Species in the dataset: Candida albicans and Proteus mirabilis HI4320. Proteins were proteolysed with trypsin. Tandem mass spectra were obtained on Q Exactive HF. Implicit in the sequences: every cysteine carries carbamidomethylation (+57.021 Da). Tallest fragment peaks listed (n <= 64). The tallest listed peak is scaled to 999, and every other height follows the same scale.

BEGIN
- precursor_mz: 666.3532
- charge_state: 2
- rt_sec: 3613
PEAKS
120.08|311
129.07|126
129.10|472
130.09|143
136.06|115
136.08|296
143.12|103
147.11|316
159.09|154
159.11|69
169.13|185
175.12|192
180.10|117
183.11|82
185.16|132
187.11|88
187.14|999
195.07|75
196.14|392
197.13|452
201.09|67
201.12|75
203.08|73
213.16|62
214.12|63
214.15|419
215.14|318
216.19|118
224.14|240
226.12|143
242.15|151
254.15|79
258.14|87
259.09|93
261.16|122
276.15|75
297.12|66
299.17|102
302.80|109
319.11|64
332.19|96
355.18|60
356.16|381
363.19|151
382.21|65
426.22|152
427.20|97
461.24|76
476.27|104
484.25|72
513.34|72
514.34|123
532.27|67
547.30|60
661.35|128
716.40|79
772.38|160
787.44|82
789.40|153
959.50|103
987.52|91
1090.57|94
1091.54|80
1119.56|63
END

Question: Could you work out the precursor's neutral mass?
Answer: 1330.692 Da, i.e. (m/z − 1.00728) × 2.

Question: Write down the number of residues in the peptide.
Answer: The peptide has 12 residues.

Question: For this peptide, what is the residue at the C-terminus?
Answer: Residue: lysine (K).

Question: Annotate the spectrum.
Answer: 129.10 is y1-H2O, 130.09 is y1-NH3, 147.11 is y1, 214.15 is a2, 224.14 is b2-H2O, 242.15 is b2, 258.14 is y2-H2O, 276.15 is y2, 299.17 is AVQ internal, 355.18 is b3-H2O, 356.16 is b3-NH3, 363.19 is y3, 426.22 is b4-H2O, 427.20 is b4-NH3, 476.27 is y4, 547.30 is y5, 661.35 is y6, 772.38 is y7-NH3, 789.40 is y7, 959.50 is y9, 1090.57 is y10

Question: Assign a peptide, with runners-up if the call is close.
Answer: QLMAVQNALSEK (99%)

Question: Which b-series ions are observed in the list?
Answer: b2.

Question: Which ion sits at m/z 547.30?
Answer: The signal at m/z 547.30 is annotated y5: the last 5 residues (ALSEK), charge 1+.

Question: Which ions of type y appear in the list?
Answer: y1, y2, y3, y4, y5, y6, y7, y9 and y10.